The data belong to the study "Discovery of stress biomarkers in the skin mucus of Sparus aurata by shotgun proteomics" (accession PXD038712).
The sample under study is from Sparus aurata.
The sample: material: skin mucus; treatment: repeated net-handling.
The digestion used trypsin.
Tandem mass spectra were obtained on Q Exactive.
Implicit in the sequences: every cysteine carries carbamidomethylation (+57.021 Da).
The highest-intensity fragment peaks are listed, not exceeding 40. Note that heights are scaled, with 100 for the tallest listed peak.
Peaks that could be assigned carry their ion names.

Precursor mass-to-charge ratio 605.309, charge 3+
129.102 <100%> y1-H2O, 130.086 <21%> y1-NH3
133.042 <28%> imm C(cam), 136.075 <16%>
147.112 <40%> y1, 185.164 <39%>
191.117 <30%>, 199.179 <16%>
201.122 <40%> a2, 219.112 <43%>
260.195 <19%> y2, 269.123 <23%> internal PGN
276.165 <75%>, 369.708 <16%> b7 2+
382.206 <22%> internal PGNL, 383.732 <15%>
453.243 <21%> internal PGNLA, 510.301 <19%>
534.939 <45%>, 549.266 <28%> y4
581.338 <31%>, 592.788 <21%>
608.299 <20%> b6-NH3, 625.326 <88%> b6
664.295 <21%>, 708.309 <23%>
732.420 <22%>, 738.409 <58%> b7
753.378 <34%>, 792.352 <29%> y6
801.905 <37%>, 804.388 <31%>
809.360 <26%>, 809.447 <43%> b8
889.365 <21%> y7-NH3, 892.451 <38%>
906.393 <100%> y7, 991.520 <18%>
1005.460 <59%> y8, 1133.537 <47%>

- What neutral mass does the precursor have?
  1812.905 Da, where the mass equals 3 times (m/z − 1.00728).

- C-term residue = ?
  K, lysine.

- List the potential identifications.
    DLKPGNLAVNENCELK, high

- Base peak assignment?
  Peak m/z 906.393 -> y7: the last 7 residues (NENCELK), charge 1+.

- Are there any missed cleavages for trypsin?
  No missed cleavages.